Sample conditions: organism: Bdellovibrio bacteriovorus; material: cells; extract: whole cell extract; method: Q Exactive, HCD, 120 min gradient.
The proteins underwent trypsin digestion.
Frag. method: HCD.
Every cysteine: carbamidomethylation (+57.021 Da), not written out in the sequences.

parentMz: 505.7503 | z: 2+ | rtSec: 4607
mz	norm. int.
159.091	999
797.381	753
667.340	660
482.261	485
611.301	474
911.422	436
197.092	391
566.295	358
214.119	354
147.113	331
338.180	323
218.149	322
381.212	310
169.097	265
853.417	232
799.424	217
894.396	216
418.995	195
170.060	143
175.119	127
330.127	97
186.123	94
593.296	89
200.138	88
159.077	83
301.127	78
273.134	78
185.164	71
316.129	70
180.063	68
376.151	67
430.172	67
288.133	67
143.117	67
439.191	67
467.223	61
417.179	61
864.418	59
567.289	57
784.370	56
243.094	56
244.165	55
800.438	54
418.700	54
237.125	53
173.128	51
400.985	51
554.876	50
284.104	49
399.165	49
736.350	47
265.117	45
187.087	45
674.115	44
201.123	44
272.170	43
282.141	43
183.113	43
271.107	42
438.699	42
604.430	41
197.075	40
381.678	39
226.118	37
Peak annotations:
y1 +K: 147.113
y2 +A: 218.149
y3 +Y: 381.212
y4 +T: 482.261
y5 +E: 611.301
y6 +W: 797.381
y7 +N: 911.422
b2 +VN: 214.119
y2-18: 200.138
y2-17: 201.123
y5-18: 593.296
y7-17: 894.396
b2-17: 197.092
a2: 186.123
int TY: 265.117
int NW-28: 273.134
int WE-28: 288.133
int NW: 301.127
int WE: 316.129
int WET-18: 399.165
int WET: 417.179
int NWE: 430.172
immonium W: 159.091
Call: VNWETYAK, probability 99%
Molecular formula: C47H67N11O14 | Monoisotopic mass: 1009.4869 Da | Mass error: -0.8 ppm | Cleavages seen: 7 of 7 | From protein: 2-oxoadipate dioxygenase/decarboxylase (B9G79_07120, A0A1Z3N7B6) | Neutral mass: 1009.486 Da | Order not fixed by the main ion series: none